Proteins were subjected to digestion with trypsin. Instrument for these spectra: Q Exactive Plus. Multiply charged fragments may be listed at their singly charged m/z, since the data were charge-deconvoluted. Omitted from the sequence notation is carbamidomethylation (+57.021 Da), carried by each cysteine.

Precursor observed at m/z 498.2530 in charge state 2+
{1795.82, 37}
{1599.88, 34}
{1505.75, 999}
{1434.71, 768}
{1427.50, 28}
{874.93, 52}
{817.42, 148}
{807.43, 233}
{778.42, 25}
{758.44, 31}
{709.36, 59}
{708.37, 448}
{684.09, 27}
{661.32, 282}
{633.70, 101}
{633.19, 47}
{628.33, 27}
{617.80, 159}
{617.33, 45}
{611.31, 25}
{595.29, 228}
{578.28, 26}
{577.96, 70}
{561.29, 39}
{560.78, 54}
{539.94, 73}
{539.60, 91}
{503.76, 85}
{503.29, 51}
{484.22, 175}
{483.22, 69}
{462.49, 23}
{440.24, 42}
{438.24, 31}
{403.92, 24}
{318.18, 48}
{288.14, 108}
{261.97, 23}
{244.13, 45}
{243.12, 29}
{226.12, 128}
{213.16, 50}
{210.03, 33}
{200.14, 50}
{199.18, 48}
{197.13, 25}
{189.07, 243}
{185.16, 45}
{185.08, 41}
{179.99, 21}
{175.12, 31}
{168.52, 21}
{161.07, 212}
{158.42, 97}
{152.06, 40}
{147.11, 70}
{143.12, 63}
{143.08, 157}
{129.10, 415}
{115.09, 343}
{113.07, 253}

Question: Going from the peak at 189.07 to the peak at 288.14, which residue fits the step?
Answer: Observed difference: 99.07. Matching residue: valine (V). Residue mass: 99.07.

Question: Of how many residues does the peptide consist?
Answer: A total of 9 residues.

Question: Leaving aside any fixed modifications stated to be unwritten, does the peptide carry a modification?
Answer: Nope.

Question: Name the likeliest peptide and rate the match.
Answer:
1. GMVLNYNGK: 0.99

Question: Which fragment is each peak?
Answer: y1-H2O (129.10), y1 (147.11), a2 (161.07), b2 (189.07), b3 (288.14), y3 (318.18), y5 (595.29), y6 (708.37), y7 (807.43)

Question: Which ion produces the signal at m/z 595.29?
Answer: The identity of the m/z 595.29 peak is y5: the last 5 residues (NYNGK), charge 1+.

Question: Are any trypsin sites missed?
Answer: No site was missed.